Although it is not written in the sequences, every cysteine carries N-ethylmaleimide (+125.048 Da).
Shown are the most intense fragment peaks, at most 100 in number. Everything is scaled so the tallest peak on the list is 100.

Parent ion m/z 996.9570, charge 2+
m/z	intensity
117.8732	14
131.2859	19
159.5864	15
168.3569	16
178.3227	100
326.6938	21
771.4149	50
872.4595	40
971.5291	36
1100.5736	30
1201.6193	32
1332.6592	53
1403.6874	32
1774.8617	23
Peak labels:
* 1332.66 = y13
* 771.41 = y8
* 872.46 = y9
* 971.53 = y10
* 1403.69 = y14
* 1201.62 = y12
* 1100.57 = y11
Assignment: M(+15.99)ANEQAMTEVTPTVNAGGR
ID confidence: 90%
Other candidates: none found
Modified residues: oxidation on M1 | Intensity explained: 57% | Bonds covered: 7 of 18 | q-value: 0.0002 | Taxon: Rhodotorula toruloides | Stretches of unproven order: M1-Q5, P12-R19

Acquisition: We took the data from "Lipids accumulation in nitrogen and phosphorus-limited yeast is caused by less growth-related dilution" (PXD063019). The study covers Yarrowia lipolytica and Rhodotorula toruloides. Sample details: strain: IFO0880; material: cells; method: label-free data-dependent acquisition, Orbitrap Fusion Lumos. Peptides were generated by digestion with trypsin. Ions fragmented via HCD.